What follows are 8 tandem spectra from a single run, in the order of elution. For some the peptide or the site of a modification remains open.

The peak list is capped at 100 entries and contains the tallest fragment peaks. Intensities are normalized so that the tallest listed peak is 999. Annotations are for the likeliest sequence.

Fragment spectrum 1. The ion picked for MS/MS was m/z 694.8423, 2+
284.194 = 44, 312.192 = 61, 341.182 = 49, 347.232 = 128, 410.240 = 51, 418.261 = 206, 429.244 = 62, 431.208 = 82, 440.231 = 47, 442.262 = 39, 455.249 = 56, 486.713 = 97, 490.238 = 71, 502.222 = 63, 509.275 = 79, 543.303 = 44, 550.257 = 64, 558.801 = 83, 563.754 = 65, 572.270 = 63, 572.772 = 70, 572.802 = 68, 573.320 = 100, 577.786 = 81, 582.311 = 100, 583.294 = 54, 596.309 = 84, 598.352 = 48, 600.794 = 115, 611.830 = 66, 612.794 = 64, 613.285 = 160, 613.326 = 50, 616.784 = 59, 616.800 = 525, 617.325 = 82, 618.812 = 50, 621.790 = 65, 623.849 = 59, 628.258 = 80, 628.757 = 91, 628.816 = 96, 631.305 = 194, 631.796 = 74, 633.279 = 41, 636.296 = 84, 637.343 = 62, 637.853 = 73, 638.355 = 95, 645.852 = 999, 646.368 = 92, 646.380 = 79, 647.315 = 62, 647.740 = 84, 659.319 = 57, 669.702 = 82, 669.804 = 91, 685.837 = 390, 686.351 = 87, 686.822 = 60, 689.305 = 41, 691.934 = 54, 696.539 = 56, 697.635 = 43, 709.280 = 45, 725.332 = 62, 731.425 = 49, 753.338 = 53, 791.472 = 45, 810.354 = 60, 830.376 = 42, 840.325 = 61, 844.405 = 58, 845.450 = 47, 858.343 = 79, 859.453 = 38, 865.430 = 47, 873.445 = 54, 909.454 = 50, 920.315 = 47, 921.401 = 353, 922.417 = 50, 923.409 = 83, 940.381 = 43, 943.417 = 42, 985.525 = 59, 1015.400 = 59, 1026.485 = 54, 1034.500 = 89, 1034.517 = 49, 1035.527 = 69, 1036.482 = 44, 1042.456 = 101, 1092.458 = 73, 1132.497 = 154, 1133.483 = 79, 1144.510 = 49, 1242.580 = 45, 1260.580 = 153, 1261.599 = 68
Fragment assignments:
347.23: y3 +TVK
418.26: y4 +A
502.22: y9^2
1132.50: y10 +E
1260.58: y11 +K
858.34: b7
1042.46: b9 +LA
572.27: b10^2 +T
1242.58: b11 +V
621.79: b11^2
731.43: y7-H2O
1034.52: y10-H3PO4
709.28: b6-H2O
840.33: b7-H2O
873.45: b8-H3PO4
563.75: b10-NH3^2
572.80: b11-H3PO4^2
612.79: b11-H2O^2
613.29: b11-NH3^2
645.85: parent-H3PO4^2
685.84: parent-H2O^2
572.77: b10^2 M+1
Best candidate: KKES[Phospho]SSMLATVK
Assignment confidence: 0.65
Other candidates: KKESS[Phospho]SMLATVK (0.25); KKESSS[Phospho]MLATVK (0.05)

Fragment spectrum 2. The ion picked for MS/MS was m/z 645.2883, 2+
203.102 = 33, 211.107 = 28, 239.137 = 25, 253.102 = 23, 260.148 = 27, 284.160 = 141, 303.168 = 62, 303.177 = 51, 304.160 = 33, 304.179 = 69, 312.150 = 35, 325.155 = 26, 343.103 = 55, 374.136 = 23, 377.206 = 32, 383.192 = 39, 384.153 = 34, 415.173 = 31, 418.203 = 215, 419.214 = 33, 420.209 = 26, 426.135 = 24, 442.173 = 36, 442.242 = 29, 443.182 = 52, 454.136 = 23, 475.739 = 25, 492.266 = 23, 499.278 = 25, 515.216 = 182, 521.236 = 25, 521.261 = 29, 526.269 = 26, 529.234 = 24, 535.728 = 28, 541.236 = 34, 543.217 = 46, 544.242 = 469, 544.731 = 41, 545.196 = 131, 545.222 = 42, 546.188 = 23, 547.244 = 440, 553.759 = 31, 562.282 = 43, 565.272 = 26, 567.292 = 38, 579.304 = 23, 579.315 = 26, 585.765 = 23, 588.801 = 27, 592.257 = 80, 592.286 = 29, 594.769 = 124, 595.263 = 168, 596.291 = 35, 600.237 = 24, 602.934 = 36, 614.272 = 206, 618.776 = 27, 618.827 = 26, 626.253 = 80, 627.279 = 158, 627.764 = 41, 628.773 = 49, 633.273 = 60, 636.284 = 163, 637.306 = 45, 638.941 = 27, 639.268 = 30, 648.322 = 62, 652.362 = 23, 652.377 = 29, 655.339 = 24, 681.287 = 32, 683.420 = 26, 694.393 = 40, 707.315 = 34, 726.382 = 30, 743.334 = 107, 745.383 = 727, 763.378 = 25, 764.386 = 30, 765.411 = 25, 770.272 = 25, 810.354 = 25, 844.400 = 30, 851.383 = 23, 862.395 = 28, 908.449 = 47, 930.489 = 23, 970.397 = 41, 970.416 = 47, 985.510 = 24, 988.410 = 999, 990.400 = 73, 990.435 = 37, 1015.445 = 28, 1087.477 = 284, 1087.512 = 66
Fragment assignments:
303.18: y2 +QR
418.20: y3 +D
547.24: y4 +E
745.38: y6 +VV
988.41: y7 +Y[Phospho]
1087.48: y8 +V
544.24: y8^2
594.77: y9^2 +T
203.10: b2 +TT
545.20: b4 +VY[Phospho]
743.33: b6 +VV
529.23: y4-H2O
970.40: y7-H2O
535.73: y8-NH3^2
585.77: y9-H2O^2
284.16: b3-H2O
626.25: b5-H2O
636.28: parent-H2O^2
343.10: int VY[Phospho]
442.17: int VY[Phospho]V
541.24: int VY[Phospho]VV
543.22: int TVY[Phospho]V
Best candidate: TTVY[Phospho]VVEDQR
Assignment confidence: 0.99
Other candidates: none
Explained intensity: 57%

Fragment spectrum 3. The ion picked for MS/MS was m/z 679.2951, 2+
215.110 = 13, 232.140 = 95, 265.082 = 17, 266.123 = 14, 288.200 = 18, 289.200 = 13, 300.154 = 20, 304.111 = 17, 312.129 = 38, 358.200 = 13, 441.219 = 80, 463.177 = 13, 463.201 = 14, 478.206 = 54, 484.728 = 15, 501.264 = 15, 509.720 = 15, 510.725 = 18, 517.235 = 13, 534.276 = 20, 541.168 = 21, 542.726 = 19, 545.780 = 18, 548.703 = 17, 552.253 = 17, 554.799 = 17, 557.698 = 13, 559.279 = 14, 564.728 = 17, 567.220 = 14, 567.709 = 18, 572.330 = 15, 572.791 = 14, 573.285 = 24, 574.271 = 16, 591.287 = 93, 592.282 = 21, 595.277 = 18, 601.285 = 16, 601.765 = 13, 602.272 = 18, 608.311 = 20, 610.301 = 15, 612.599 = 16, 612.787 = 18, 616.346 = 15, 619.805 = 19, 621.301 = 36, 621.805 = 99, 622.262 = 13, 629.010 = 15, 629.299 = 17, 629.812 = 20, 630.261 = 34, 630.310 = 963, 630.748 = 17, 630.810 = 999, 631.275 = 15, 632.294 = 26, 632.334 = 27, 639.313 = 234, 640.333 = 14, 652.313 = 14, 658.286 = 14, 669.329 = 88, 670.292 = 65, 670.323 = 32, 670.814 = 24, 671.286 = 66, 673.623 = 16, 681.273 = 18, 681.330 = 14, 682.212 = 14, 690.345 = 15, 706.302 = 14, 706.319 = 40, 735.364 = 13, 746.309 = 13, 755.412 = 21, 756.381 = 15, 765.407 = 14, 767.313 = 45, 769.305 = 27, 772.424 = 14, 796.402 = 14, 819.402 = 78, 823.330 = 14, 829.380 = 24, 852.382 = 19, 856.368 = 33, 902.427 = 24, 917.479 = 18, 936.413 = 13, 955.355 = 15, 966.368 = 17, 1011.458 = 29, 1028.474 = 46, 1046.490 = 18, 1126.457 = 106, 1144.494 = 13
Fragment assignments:
232.14: y2 +GR
478.21: y4 +MD
591.29: y5 +I
706.32: y6 +D
819.40: y7 +L
767.31: b6
1126.46: b9 +IMD
215.11: y2-NH3
573.29: y5-H2O
574.27: y5-NH3
902.43: y8-H3PO4
552.25: y10-H3PO4^2
441.22: b4-H3PO4
669.33: b6-H3PO4
1028.47: b9-H3PO4
630.31: parent-H3PO4^2
670.29: parent-H2O^2
630.81: parent-H3PO4^2 M+1
Best candidate: RSNT[Phospho]LDIMDGR
Assignment confidence: 0.60
Other candidates: RS[Phospho]NTLDIMDGR (0.35)

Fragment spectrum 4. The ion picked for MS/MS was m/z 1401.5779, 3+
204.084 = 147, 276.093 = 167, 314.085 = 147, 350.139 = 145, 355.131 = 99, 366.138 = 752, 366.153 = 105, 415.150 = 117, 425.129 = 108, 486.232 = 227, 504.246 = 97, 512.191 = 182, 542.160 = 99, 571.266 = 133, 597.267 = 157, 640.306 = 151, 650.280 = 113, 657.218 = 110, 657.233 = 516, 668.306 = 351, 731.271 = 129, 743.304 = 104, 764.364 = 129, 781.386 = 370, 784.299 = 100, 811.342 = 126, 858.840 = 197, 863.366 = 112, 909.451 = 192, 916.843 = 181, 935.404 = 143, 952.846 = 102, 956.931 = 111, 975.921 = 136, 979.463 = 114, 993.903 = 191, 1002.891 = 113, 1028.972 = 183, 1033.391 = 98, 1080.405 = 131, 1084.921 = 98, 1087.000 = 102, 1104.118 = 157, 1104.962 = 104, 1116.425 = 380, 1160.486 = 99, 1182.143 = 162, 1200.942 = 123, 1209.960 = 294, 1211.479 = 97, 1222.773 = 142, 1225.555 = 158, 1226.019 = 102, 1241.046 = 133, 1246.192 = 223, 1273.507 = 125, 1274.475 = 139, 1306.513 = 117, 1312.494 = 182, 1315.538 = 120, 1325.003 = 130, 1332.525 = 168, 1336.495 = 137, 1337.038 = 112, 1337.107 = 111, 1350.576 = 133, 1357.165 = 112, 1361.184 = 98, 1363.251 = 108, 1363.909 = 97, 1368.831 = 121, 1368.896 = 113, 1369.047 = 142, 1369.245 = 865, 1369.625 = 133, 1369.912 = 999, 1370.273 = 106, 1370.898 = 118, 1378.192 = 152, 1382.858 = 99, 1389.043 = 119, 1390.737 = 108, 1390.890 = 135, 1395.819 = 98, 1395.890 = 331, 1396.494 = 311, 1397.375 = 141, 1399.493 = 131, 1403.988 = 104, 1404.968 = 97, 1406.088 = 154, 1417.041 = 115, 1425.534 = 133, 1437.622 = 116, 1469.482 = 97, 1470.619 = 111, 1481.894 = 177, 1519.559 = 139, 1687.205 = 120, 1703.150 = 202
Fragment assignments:
858.84: y15^2
1116.43: y21^2
1389.04: y26^2
1519.56: y29^2 +SSS
597.27: b5
668.31: b6 +A
781.39: b7 +I
909.45: b8 +Q
1160.49: y23-H3PO4^2
1200.94: y23-NH3^2
1470.62: y29-H3PO4^2
1703.15: y32-NH3^2
764.36: b7-NH3
640.31: a6
1368.90: parent-H3PO4^3
1395.89: parent-NH3^3
Best candidate: FTGYQAIQQQSSSETEGEGGNTADASS[Phospho]EEEGDRVEEDGK
Assignment confidence: 0.30
Other candidates: FTGYQAIQQQSSSETEGEGGNTADAS[Phospho]SEEEGDRVEEDGK (0.25); something unlisted (0.45)

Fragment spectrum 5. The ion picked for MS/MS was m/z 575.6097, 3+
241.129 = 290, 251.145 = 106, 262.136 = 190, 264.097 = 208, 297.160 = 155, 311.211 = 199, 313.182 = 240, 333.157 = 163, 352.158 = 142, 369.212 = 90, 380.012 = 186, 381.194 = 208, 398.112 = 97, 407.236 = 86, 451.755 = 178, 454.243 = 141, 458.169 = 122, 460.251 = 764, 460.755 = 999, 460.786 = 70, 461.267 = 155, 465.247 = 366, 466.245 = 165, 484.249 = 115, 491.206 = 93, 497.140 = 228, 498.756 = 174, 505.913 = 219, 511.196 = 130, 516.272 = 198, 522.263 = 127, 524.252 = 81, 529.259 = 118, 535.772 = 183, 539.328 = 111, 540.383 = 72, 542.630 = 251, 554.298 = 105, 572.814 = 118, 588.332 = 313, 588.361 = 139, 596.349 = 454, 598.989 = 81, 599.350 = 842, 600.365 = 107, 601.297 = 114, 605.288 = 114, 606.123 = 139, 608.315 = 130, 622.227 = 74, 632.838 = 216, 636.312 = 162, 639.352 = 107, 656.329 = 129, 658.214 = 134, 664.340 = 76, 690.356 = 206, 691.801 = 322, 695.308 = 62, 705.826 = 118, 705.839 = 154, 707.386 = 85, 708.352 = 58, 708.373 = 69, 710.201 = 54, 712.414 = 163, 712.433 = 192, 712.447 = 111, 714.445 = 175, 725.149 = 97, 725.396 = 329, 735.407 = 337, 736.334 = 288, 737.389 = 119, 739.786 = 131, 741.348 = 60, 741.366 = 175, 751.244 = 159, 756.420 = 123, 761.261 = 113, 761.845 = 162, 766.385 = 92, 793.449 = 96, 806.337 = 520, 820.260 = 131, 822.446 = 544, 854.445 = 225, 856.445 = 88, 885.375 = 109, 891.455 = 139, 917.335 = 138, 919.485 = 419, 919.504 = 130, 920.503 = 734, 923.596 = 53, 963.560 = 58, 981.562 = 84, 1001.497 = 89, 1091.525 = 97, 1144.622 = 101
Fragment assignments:
539.33: y5
596.35: y6 +G
725.40: y7 +E
822.45: y8 +P
919.50: y9 +P
460.25: y9^2
1144.62: y11 +PQ
572.81: y11^2
313.18: b3 +ALQ
806.34: b7
707.39: y7-H2O
761.85: y14-H2O^2
708.37: b7-H3PO4
885.38: b8-H2O
Best candidate: ALQTS[Phospho]PQPPEGPGLPR
Assignment confidence: 0.80
Other candidates: ALQT[Phospho]SPQPPEGPGLPR (0.10)

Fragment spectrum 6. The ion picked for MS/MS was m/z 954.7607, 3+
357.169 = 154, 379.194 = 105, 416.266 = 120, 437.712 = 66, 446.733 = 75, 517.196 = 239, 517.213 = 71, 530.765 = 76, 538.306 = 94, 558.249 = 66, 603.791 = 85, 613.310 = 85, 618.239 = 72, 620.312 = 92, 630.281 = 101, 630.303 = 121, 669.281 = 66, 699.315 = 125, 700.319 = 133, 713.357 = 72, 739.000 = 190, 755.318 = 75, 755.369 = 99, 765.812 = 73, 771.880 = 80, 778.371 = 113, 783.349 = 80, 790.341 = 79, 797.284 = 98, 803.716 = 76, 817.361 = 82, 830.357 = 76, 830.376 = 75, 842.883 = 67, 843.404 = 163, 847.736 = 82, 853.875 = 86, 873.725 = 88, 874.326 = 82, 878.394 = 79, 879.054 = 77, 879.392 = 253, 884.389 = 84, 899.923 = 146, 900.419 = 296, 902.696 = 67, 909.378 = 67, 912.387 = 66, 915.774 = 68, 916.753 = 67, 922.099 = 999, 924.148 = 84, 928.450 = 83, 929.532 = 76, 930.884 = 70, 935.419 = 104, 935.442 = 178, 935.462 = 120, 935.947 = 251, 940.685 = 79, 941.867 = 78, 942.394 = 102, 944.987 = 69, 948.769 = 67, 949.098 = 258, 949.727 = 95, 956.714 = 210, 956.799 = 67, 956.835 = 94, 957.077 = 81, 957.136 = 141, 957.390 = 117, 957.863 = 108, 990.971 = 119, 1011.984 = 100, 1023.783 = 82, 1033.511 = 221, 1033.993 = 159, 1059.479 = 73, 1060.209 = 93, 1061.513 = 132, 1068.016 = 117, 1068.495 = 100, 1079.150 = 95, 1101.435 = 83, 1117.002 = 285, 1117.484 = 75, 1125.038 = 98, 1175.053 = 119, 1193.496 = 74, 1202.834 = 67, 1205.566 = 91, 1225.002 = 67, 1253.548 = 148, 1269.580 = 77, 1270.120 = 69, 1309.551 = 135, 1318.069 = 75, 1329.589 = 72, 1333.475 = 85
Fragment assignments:
416.27: y3 +LQR
755.37: y6 +SHD
530.77: y9^2 +PAH
778.37: y13^2
899.92: y15^2 +NE
935.44: y16^2 +A
1033.51: y18^2 +PV
1117.00: y19^2 +S[Phospho]
1253.55: y21^2 +C[Carbamidomethyl]I
1318.07: y22^2 +E
879.05: y22^3
517.21: b4
630.28: b5 +I
797.28: b6 +S[Phospho]
437.71: y7-H2O^2
1068.02: y19-H3PO4^2
1309.55: y22-NH3^2
699.32: b6-H3PO4
922.10: parent-H3PO4^3
948.77: parent-H2O^3
949.10: parent-NH3^3
900.42: y15^2 M+1
935.95: y16^2 M+1
Best candidate: LNEC[Carbamidomethyl]IS[Phospho]PVANEMNHLPAHSHDLQR
Assignment confidence: 0.90
Other candidates: none
Explained intensity: 36%

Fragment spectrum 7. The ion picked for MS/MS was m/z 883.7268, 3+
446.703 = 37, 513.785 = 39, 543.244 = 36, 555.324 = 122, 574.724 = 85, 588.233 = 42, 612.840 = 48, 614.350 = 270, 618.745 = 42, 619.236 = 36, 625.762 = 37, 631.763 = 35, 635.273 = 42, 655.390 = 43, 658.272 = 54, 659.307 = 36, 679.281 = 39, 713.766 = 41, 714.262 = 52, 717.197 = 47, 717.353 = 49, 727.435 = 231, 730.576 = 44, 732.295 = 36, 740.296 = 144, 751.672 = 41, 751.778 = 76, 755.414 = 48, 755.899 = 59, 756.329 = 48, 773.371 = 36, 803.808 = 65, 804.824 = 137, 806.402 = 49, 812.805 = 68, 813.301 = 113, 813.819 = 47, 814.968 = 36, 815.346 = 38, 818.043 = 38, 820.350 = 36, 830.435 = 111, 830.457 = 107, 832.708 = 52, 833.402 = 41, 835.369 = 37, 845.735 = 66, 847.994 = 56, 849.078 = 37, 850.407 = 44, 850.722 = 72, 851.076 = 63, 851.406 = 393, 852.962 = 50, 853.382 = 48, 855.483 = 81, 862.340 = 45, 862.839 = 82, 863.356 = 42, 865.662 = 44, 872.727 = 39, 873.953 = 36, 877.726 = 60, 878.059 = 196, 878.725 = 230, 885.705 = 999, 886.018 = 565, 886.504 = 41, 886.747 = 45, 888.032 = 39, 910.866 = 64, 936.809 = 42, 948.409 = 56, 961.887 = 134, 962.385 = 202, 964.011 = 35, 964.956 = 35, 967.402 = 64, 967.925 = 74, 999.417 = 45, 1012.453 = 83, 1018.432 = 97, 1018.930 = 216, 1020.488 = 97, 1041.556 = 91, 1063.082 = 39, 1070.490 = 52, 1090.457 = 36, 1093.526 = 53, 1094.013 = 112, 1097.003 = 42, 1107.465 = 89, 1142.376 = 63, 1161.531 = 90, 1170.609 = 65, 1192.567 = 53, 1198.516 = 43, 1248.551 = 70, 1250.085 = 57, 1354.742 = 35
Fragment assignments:
614.35: y5
727.44: y6 +L
855.48: y7 +Q
1041.56: y9 +DA
1170.61: y10 +E
1097.00: y18^2
1161.53: y19^2 +E
588.23: b5
853.38: b7 +KH
740.30: b12^2
804.82: b13^2 +E
862.34: b14^2 +D
961.89: b16^2 +AQ
1018.43: b17^2 +L
806.40: y14-H3PO4^2
835.37: b7-H2O
851.08: parent-H3PO4^3
877.73: parent-H2O^3
878.06: parent-NH3^3
862.84: b14^2 M+1
962.39: b16^2 M+1
1018.93: b17^2 M+1
Best candidate: TPEEMKHSQS[Phospho]MIEDAQLPLEQK
Assignment confidence: 0.70
Other candidates: TPEEMKHS[Phospho]QSMIEDAQLPLEQK (0.25)

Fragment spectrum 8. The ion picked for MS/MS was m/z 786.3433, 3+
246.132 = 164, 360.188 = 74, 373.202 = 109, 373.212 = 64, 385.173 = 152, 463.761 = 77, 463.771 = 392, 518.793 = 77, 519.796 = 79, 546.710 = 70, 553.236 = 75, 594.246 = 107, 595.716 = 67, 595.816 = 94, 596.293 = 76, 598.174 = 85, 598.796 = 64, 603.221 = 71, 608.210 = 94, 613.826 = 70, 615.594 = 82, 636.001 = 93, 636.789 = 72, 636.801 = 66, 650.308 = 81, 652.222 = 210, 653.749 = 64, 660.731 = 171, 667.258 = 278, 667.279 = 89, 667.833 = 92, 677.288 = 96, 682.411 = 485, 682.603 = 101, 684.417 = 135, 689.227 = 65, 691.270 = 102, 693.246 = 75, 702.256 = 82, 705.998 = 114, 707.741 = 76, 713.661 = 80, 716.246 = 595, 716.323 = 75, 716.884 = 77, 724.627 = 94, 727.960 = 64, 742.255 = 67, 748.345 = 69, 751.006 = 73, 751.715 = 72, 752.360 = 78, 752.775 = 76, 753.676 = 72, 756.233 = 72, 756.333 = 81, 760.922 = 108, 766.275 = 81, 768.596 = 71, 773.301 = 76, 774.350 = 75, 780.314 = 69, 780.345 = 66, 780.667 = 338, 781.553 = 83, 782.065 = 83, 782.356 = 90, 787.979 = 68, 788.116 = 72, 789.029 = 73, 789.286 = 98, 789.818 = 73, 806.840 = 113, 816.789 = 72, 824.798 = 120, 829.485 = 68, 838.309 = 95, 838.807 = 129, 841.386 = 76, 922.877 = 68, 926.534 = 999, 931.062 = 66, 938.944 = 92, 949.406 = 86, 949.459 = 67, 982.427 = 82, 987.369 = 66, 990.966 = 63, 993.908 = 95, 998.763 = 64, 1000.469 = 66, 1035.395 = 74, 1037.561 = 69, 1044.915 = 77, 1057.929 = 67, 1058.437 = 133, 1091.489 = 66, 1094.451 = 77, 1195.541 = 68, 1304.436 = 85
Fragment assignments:
373.21: y3 +EPK
682.41: y6 +PVL
829.49: y7 +F
926.53: y8 +P
463.77: y8^2
598.17: b5
652.22: b11^2
716.25: b12^2 +Q
838.31: b14^2 +PF
1037.56: y9-NH3
518.79: y9-H2O^2
385.17: b4-H3PO4
667.26: b12-H3PO4^2
707.74: b12-NH3^2
753.68: parent-H3PO4^3
780.35: parent-H2O^3
780.67: parent-NH3^3
838.81: b14^2 M+1
Best candidate: S[Phospho]ESVDKC[Carbamidomethyl]MDGNQPFPVLEPK
Assignment confidence: 0.55
Other candidates: SES[Phospho]VDKC[Carbamidomethyl]MDGNQPFPVLEPK (0.30)

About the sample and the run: Species: Homo sapiens. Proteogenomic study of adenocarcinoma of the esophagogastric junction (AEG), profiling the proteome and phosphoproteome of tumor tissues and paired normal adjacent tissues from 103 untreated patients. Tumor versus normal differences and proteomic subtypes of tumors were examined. Tissue ground in liquid nitrogen, Triton X-100 lysis, TCA precipitation, trypsin digestion; IMAC phosphopeptide enrichment for phosphoproteome; nanoElute nanoLC on 25 cm C18 column, timsTOF Pro in PASEF mode. The digest was prepared with trypsin.